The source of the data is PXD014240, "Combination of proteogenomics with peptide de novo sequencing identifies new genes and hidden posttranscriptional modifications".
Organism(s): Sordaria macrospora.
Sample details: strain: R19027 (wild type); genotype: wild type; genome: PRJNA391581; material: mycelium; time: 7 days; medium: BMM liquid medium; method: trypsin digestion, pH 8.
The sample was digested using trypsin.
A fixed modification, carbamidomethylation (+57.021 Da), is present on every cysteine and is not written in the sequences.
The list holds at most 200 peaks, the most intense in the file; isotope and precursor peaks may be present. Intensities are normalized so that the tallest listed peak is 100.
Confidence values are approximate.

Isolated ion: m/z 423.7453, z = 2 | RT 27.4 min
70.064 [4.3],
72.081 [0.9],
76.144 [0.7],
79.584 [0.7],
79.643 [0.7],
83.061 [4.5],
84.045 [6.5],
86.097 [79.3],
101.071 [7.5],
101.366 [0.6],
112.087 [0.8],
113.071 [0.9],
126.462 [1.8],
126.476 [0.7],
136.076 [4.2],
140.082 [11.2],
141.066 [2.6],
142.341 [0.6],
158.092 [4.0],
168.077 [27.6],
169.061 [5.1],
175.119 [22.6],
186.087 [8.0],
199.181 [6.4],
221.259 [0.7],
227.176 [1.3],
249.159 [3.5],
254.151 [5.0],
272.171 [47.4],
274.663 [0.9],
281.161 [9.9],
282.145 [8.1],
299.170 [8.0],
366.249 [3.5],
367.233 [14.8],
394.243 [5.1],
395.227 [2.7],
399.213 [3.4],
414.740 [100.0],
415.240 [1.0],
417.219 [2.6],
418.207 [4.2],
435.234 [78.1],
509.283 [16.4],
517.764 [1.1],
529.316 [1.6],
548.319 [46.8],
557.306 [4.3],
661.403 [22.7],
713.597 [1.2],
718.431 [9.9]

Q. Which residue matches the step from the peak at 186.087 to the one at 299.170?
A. Observed 113.083, residue mass 113.084, matched to leucine or isoleucine (L/I).

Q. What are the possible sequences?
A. QGLIYPR
Certainty: 0.99
Also possible: none

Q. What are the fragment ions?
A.
414.740 → parent-H2O 2+
86.097 → immonium L/I
435.234 → y3
272.171 → y2
548.319 → y4
168.077 → b2-H2O
661.403 → y5
175.119 → y1
281.161 → b3-H2O
282.145 → b3-NH3
299.170 → b3
186.087 → b2
101.071 → a1
84.045 → immonium Q-NH3
199.181 → internal LI-CO
169.061 → b2-NH3
394.243 → b4-H2O
70.064 → immonium P
557.306 → b5-H2O
136.076 → immonium Y
418.207 → y3-NH3
158.092 → a2
395.227 → b4-NH3
227.176 → internal LI
415.240 → parent-H2O 2+ 13C
274.663 → y4 2+
112.087 → immonium R-NH3

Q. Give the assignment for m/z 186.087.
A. The ion b2 accounts for m/z 186.087: the first 2 residues (QG), charge 1+.

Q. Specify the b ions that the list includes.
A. b2 and b3.

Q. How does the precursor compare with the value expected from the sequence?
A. Calc. m/z 423.7452, error +0.1 ppm.